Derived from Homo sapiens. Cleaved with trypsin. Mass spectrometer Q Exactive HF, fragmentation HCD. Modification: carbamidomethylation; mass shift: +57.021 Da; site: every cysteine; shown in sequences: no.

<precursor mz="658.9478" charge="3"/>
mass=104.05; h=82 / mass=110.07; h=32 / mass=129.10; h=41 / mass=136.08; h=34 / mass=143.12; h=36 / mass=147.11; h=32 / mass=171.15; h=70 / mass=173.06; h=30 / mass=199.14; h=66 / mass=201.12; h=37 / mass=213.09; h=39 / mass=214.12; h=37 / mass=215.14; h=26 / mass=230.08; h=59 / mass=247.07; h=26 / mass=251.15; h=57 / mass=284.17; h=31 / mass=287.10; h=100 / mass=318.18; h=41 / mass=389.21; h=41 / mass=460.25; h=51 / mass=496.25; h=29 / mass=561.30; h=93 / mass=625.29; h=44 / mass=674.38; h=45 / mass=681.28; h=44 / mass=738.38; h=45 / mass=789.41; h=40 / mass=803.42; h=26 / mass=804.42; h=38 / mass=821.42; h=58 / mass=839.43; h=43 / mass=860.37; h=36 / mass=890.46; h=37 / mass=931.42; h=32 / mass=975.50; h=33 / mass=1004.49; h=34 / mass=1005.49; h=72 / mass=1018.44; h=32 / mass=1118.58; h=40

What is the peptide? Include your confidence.
DGNVVEPDMSAGFCPDHK
ID confidence: 99%

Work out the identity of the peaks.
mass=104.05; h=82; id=imm. M / mass=110.07; h=32; id=imm. H / mass=129.10; h=41; id=y1-H2O+ / mass=136.08; h=34; id=? / mass=143.12; h=36; id=? / mass=147.11; h=32; id=y1+ / mass=171.15; h=70; id=? / mass=173.06; h=30; id=b2+ / mass=199.14; h=66; id=? / mass=201.12; h=37; id=? / mass=213.09; h=39; id=? / mass=214.12; h=37; id=? / mass=215.14; h=26; id=? / mass=230.08; h=59; id=? / mass=247.07; h=26; id=? / mass=251.15; h=57; id=? / mass=284.17; h=31; id=y2+ / mass=287.10; h=100; id=b3+ / mass=318.18; h=41; id=? / mass=389.21; h=41; id=? / mass=460.25; h=51; id=? / mass=496.25; h=29; id=y4+ / mass=561.30; h=93; id=? / mass=625.29; h=44; id=? / mass=674.38; h=45; id=? / mass=681.28; h=44; id=y12++ / mass=738.38; h=45; id=? / mass=789.41; h=40; id=? / mass=803.42; h=26; id=? / mass=804.42; h=38; id=? / mass=821.42; h=58; id=? / mass=839.43; h=43; id=? / mass=860.37; h=36; id=y7+ / mass=890.46; h=37; id=? / mass=931.42; h=32; id=y8+ / mass=975.50; h=33; id=? / mass=1004.49; h=34; id=? / mass=1005.49; h=72; id=? / mass=1018.44; h=32; id=y9+ / mass=1118.58; h=40; id=?
Likely also present: LHTTGDLTMDTDLTAANGK, charge 3, m/z 658.98; its peaks: b2+ 251.15, y3+ 318.18, y4+ 389.21, y5+ 460.25, y6+ 561.30, b6+ 625.29, y7+ 674.38, b7+ 738.38, y8+ 789.41, b8+ 839.43, y9+ 890.46, y10+ 1005.49